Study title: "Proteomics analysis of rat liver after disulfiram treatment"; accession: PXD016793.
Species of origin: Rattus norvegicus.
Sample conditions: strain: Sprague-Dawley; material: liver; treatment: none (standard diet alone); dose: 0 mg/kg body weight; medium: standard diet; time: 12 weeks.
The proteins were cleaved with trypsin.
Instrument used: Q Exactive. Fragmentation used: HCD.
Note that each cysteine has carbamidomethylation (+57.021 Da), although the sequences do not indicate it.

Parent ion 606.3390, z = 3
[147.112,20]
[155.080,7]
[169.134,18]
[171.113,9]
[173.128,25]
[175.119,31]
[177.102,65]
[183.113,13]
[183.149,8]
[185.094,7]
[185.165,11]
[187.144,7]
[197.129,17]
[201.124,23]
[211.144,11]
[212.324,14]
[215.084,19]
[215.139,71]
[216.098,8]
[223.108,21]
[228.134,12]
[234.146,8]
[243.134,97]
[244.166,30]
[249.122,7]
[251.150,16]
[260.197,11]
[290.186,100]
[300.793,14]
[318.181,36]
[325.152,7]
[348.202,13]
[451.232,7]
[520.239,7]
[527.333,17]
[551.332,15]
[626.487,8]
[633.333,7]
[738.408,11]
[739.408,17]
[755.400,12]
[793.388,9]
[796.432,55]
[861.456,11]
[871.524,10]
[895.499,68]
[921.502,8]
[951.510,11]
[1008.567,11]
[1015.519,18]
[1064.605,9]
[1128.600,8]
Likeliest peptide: IEVPLHLLM[+15.9949]EQTHLK
ID confidence: confident
Other possibilities: -
Modified residues: oxidation on M9
Formula: C82H137N21O23S
Theoretical neutral mass: 1815.9917 Da
Explained intensity: 26%
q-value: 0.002
Protein match: Heat shock protein 105 kDa (Hsph1, Q66HA8)
Taxon: Rattus norvegicus
Neutral mass: 1815.995 Da
Order not shown by the fragments: I1-E2, P4-L5, L8-M9, E10-H13
Assignments:
243.134 b2
215.139 a2
147.112 y1
1015.519 y8
348.202 int. PLH
755.400 y6
738.408 y12²⁺
260.197 y2
1064.605 y9-CH4SO
1128.600 y9
633.333 y10²⁺